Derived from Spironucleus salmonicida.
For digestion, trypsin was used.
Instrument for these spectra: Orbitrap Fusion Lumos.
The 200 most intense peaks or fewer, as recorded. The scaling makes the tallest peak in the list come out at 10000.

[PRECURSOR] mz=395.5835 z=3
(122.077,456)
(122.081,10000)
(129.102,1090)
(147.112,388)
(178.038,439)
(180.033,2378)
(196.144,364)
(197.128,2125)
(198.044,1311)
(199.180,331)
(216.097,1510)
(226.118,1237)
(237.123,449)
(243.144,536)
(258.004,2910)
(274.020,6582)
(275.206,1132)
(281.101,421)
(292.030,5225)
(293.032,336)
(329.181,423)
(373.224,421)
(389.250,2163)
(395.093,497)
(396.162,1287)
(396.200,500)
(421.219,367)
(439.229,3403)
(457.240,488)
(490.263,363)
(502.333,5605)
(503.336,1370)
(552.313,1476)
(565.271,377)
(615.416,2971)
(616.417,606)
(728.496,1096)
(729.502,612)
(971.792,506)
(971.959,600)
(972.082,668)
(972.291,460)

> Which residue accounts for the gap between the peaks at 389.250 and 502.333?
They sit 113.083 apart, and that matches leucine or isoleucine (L/I) (residue mass 113.084).

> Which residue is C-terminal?
It is lysine (K).

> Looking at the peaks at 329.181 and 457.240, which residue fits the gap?
The gap equals 128.059 and corresponds to glutamine (Q), which has a residue mass of 128.059.

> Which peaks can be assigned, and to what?
147.112 [y(1) +K], 275.206 [y(2) +K], 389.250 [y(3) +N], 502.333 [y(4) +I], 615.416 [y(5) +I], 728.496 [y(6) +I], 329.181 [b(3) +QLS], 457.240 [b(4) +Q], 129.102 [y(1)-H2O], 439.229 [b(4)-H2O], 552.313 [b(5)-H2O], 503.336 [y(4) isotope], 616.417 [y(5) isotope], 729.502 [y(6) isotope]

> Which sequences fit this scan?
QLSQIIINKK (almost certain, 99%)